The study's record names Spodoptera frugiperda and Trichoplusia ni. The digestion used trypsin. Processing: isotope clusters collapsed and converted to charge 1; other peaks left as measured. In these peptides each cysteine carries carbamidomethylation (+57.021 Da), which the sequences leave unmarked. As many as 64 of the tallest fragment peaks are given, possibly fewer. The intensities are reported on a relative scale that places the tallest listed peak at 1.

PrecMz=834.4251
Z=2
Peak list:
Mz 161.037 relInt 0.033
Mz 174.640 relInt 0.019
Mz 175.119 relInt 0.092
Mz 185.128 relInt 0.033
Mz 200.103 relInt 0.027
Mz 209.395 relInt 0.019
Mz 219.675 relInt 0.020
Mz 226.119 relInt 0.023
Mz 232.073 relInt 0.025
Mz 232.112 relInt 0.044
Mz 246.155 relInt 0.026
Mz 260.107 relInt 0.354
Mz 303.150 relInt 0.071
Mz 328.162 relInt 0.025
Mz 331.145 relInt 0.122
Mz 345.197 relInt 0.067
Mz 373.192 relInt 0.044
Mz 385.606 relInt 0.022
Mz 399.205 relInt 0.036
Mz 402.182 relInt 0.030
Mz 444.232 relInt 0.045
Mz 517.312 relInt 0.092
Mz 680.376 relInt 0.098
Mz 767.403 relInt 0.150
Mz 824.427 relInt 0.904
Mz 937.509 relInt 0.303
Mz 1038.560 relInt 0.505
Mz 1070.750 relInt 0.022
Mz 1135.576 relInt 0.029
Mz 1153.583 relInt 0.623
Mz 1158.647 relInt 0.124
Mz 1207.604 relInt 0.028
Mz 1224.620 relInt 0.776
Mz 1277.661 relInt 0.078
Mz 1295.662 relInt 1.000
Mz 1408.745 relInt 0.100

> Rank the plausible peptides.
CVIAADTLGSYGTLAR
Probability: 0.99

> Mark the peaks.
175.119 = y1 | 246.155 = y2 | 517.312 = y5 | 680.376 = y6 | 767.403 = y7 | 824.427 = y8 | 937.509 = y9 | 1038.560 = y10 | 1153.583 = y11 | 1224.620 = y12 | 1295.662 = y13 | 1408.745 = y14 | 260.107 = b2 | 373.192 = b3 | 444.232 = b4 | 1135.576 = y11-H2O | 1207.604 = y12-NH3 | 1277.661 = y13-H2O | 232.112 = a2 | 345.197 = a3 | 185.128 = internal-IA

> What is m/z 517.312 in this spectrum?
m/z 517.312 corresponds to y5, i.e. the last 5 residues (GTLAR), charge 1+.